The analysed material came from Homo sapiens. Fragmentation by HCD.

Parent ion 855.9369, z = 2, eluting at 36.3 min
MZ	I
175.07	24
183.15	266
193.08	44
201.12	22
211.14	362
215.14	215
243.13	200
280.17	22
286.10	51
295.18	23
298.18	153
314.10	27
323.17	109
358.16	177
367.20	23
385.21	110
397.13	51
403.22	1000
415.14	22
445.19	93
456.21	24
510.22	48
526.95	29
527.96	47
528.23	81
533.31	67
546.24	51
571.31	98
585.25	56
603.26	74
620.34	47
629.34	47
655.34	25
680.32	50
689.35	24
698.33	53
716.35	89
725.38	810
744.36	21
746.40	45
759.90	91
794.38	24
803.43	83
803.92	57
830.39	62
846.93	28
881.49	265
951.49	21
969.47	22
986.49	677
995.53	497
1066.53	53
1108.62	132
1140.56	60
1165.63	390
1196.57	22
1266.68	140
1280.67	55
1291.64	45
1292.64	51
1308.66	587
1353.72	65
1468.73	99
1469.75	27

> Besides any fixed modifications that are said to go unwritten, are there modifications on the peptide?
Negative.

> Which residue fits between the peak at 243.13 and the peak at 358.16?
The peaks are 115.03 apart, matching aspartate (D) with residue mass 115.03.

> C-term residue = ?
Serine, written S.

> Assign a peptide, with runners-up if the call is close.
IEDSTGLNRPGPAPLSS
P(correct): 99%

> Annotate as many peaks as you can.
y4 at 403.22; y8 at 725.38; b9 at 986.49; b13 at 1308.66; y10 at 995.53; y12 at 1165.63; int(PL) at 211.14; int(PL-CO) at 183.15; y9 at 881.49; a2 at 215.14; b2 at 243.13; b3 at 358.16; int(PLS) at 298.18; y13 at 1266.68; y11 at 1108.62; y4-H2O at 385.21; int(PGPA) at 323.17; y15 at 1468.73; y6 at 571.31; b4 at 445.19; b15^2 at 759.90; b7 at 716.35; b5-H2O at 528.23; b6 at 603.26; int(PGPAPL) at 533.31; y14 at 1353.72; b8 at 830.39; b11 at 1140.56; b6-H2O at 585.25; a13 at 1280.67; b7-H2O at 698.33; b5 at 546.24; b13-NH3 M+1 at 1292.64; b13-NH3 at 1291.64; y2 at 193.08; prec-H2O^2 at 846.93; y2-H2O at 175.07; int(PLS-H2O) at 280.17; b9-NH3 at 969.47; int(LS) at 201.12

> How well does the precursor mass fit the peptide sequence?
The expected m/z is 855.9365, making the error +0.5 ppm.